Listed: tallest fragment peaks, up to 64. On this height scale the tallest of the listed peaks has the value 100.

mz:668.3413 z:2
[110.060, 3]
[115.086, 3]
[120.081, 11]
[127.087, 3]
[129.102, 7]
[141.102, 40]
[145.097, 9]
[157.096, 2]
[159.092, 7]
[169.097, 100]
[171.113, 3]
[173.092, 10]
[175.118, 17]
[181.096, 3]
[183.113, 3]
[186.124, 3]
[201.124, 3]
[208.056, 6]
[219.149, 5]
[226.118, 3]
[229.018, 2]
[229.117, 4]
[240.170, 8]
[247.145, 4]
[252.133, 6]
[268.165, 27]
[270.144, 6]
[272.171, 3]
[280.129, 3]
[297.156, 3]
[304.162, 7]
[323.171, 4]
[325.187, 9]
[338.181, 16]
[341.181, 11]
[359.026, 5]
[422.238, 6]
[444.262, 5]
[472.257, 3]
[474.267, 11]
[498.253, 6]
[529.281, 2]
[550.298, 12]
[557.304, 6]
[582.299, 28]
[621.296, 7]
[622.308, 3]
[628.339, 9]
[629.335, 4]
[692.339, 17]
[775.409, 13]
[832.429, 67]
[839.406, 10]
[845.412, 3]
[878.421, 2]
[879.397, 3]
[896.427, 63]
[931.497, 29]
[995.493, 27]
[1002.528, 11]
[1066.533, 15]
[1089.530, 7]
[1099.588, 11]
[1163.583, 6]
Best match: ATPAVGFAM(ox)GLER
Reliability: 0.99
Modified residues: oxidation on M9 | Theoretical neutral mass: 1334.6653 Da | Cleavages seen: 10 of 12 | Precursor neutral mass: 1334.668 Da | Order taken from the database: A1-T2, G10-L11
Fragment assignments: 832.429 -> y(8)-CH4SO | 896.427 -> y(8) | 931.497 -> y(9)-CH4SO | 582.299 -> y(11) 2+ | 268.165 -> internal PAV | 995.493 -> y(9) | 692.339 -> y(6) | 175.118 -> y(1) | 1066.533 -> y(10) | 775.409 -> y(7)-CH4SO | 550.298 -> y(11)-CH4SO 2+ | 120.081 -> imm(F) | 341.181 -> b(4) | 1099.588 -> y(11)-CH4SO | 474.267 -> y(4) | 1002.528 -> y(10)-CH4SO | 839.406 -> y(7) | 173.092 -> b(2) | 145.097 -> a(2) | 628.339 -> y(6)-CH4SO | 325.187 -> internal PAVG | 621.296 -> y(5) | 304.162 -> y(2) | 1163.583 -> y(11) | 252.133 -> b(3)-H2O | 270.144 -> b(3) | 498.253 -> y(9) 2+ | 557.304 -> y(5)-CH4SO | 422.238 -> b(5)-H2O | 323.171 -> b(4)-H2O | 472.257 -> internal PAVGF | 879.397 -> y(8)-NH3 | 878.421 -> y(8)-H2O

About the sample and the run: The peptides come from proteins digested with trypsin. Fragmentation: HCD; instrument: Q Exactive.